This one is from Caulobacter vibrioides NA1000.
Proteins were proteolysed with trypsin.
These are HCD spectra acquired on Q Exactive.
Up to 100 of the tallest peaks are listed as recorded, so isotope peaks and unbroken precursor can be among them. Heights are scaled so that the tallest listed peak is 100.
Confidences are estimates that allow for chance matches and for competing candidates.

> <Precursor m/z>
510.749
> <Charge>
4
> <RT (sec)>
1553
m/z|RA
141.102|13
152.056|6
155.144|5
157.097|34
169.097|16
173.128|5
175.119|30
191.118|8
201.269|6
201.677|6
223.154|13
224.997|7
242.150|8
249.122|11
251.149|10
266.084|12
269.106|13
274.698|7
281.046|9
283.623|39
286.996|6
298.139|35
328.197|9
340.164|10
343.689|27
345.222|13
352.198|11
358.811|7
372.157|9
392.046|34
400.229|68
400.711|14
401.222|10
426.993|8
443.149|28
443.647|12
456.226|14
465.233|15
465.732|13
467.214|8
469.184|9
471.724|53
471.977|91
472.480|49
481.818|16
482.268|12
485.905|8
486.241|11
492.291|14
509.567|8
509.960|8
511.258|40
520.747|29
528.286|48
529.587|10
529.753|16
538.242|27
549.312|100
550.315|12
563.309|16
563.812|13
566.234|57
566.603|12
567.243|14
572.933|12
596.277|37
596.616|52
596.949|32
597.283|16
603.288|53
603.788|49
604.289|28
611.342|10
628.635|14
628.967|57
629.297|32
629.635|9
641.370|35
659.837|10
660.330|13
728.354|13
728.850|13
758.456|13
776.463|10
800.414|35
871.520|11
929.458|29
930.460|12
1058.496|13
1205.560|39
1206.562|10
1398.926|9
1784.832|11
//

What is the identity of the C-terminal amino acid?
Residue: arginine (R).

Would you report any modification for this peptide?
None.

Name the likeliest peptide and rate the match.
1) GVPAEMHIFEEGGHGFGLR, 99%

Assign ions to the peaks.
  549.312 y5
  471.977 y17^4 isotope
  566.234 int PAEMH
  471.724 y17^4
  603.288 y11^2
  596.616 y16^3 isotope
  603.788 y11^2 isotope
  1205.560 y11
  596.277 y16^3
  298.139 int PAE
  800.414 y8
  157.097 b2
  596.949 y16^3 2nd isotope
  175.119 y1
  929.458 y9
  520.747 y10-18^2
  604.289 y11^2 2nd isotope
  343.689 y6^2
  597.283 y16^3 3rd isotope
  529.753 y10^2
  465.233 y9^2
  492.291 y4
  628.635 y17^3
  400.711 y8^2
  456.226 y9-18^2
  728.850 y13^2 isotope
  345.222 y3
  465.732 y9^2 isotope
  728.354 y13^2
  1058.496 y10
  550.315 y5 isotope
  930.460 y9 isotope
  486.241 y13^3 isotope
  1206.562 y11 isotope
  659.837 y12^2
  529.587 y14^3
  328.197 y3-17
  469.184 int AEMH
  485.905 y13^3